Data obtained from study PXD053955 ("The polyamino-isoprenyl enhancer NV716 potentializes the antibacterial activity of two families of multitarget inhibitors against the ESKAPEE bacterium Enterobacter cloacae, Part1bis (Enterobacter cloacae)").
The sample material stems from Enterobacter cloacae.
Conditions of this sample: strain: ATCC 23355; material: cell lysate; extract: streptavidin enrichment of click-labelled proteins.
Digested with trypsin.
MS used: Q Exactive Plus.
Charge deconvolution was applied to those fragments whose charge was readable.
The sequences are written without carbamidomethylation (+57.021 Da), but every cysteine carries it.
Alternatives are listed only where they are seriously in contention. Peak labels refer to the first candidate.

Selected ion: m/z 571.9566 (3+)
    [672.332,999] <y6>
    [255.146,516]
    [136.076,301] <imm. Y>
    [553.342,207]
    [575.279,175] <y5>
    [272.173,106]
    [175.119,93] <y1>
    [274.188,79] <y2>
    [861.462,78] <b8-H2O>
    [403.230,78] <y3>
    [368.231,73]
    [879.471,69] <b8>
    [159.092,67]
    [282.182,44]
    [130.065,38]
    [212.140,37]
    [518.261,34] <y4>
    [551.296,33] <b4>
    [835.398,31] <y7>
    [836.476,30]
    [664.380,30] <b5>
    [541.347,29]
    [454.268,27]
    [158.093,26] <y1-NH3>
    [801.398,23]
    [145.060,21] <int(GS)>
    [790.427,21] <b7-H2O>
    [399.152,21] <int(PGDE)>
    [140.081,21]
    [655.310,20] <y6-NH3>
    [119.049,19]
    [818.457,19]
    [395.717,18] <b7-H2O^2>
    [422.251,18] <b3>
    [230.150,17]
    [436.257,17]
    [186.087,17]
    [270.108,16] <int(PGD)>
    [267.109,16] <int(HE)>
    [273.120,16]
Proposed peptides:
1. IK[Carbamyl]HEIGSAYPGDEVR, probability 75%
2. [Carbamyl]-IKHEIGSAYPGDEVR, probability 15%
The site of the modification is ambiguous.
Neutral mass: 1712.848 Da